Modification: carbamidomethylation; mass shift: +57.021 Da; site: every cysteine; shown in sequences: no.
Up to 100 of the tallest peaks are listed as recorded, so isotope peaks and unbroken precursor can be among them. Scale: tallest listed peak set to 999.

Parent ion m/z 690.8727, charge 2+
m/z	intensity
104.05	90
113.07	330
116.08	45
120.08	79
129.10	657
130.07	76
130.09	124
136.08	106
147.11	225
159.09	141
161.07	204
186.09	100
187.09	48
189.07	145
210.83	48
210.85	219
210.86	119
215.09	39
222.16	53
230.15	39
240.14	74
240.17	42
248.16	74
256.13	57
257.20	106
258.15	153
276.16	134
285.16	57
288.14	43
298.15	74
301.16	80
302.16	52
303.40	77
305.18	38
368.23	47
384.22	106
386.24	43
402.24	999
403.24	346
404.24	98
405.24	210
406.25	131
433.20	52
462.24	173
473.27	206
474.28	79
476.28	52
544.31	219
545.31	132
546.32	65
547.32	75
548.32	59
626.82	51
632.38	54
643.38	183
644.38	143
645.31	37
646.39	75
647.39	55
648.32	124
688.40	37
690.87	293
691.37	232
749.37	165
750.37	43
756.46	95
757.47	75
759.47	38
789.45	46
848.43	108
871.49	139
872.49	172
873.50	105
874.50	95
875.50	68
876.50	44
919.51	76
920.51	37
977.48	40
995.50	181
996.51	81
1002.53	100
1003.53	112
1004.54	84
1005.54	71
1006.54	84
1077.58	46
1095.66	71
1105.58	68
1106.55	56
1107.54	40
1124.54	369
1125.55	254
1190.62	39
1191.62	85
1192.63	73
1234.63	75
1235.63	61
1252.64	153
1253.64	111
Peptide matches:
1. KKEFVTWWEK - 0.99
Mods: none | Monoisotopic mass: 1379.7238 Da | Precursor error: +5.1 ppm | Bond coverage: 9 of 9 | Protein: NADH dehydrogenase [ubiquinone] 1 beta subcomplex subunit 9 (ND-B22, Q9VJZ4) | Residues: 122-131 | Protein's organism: Drosophila melanogaster | Order taken from the database: none
Peak labels: y1 at 147.11; y2 at 276.16; y3 at 462.24; y4 at 648.32; y5 at 749.37; y6 at 848.43; y7 at 995.50; y8 at 1124.54; y9 at 1252.64; y9 2+ at 626.82; b2 at 257.20; b3 at 386.24; b5 at 632.38; b7 at 919.51; b8 at 1105.58; b9 at 1234.63; y1-H2O at 129.10; y1-NH3 at 130.09; y2-H2O at 258.15; b2-NH3 at 240.17; b3-H2O at 368.23; p 2+ at 690.87; immonium F at 120.08; immonium W at 159.09; p 2+ iso1 at 691.37; y5 iso1 at 750.37; b7 iso1 at 920.51; y7 iso1 at 996.51; y8 iso1 at 1125.55; b9 iso1 at 1235.63; y9 iso1 at 1253.64

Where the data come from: The origin of the sample is Drosophila melanogaster. Enzyme used for proteolysis: trypsin. Fragmentation was done with HCD.